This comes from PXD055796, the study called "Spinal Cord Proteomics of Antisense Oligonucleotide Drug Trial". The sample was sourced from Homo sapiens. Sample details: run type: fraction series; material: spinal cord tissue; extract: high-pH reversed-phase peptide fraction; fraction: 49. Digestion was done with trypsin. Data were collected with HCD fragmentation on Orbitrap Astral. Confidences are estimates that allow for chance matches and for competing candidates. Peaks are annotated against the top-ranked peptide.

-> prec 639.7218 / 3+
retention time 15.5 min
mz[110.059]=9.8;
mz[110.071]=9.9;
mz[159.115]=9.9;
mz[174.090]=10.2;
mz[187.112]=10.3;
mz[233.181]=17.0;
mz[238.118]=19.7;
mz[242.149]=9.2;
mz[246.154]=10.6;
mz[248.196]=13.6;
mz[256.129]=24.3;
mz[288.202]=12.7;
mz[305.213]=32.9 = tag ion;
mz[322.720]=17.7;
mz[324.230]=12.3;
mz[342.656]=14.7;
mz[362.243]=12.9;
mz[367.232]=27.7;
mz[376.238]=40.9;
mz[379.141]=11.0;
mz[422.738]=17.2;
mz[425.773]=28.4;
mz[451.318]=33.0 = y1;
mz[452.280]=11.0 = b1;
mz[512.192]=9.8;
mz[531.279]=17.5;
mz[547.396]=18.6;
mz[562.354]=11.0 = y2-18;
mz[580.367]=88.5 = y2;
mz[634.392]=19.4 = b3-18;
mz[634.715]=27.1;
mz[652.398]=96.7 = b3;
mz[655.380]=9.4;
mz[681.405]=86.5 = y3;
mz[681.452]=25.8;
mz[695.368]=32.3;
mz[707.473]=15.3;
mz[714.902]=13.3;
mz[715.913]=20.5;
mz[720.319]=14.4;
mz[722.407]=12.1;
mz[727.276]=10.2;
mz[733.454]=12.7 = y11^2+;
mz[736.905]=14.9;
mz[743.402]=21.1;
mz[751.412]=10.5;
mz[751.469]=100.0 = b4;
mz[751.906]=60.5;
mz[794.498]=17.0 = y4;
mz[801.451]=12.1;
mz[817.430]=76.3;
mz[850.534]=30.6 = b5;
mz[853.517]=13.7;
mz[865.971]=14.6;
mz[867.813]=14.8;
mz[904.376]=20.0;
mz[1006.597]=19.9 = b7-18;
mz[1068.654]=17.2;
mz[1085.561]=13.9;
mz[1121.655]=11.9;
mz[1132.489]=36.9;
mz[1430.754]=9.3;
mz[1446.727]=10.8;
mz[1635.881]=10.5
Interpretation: (tmtpro)-FLSVVSSVLTEK(tmtpro)
Probability correct: 99%
Error: -2.3 ppm | Bonds covered: 8 of 11 | Protein's organism: Homo sapiens | Precursor neutral mass: 1916.144 Da | Stretches of unproven order: L2-S3, S6-V8